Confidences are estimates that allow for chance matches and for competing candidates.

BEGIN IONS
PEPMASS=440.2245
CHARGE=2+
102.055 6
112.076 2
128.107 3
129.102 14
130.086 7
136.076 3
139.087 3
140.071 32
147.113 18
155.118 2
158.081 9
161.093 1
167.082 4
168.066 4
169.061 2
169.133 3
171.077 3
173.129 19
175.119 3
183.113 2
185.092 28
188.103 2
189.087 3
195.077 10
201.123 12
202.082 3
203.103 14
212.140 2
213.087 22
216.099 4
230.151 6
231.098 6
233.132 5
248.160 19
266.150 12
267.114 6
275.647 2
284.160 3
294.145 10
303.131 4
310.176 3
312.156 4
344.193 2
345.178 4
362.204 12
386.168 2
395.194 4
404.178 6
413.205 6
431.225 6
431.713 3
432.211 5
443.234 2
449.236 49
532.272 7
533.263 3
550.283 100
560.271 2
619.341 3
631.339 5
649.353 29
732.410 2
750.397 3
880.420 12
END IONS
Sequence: ETVTSNTK (99%)
Modifications: none | Monoisotopic mass: 878.4345 Da | Share of listed intensity explained: 69% | Bond coverage: 7 of 7 | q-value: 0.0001 | Organism: Bacillus subtilis | Neutral mass: 878.434 Da | Order not fixed by the main ion series: none
Fragment matches: a(1) (102.055), y(1)-H2O (129.102), y(1)-NH3 (130.086), y(1) (147.113), int TS-CO (161.093), int TS-H2O (171.077), int TV-CO (173.129), int TV-H2O (183.113), int NT-CO (188.103), int TS (189.087), int TV (201.123), int SN (202.082), a(2) (203.103), b(2)-H2O (213.087), int NT (216.099), y(2)-H2O (230.151), b(2) (231.098), y(2) (248.160), y(5) 2+ (275.647), int TSN (303.131), b(3)-H2O (312.156), y(3)-H2O (344.193), y(3)-NH3 (345.178), y(3) (362.204), int TSNT (404.178), b(4)-H2O (413.205), y(4)-H2O (431.225), precursor-NH3 2+ (431.713), y(4)-NH3 (432.211), y(4) (449.236), y(5)-H2O (532.272), y(5) (550.283), y(6)-H2O (631.339), y(6) (649.353), y(7) (750.397)

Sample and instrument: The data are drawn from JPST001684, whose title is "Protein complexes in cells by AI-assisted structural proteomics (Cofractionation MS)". Species: Bacillus subtilis subsp. subtilis str. 168. Sample conditions: strain: 168. The digest was prepared with trypsin. The instrument was Q Exactive.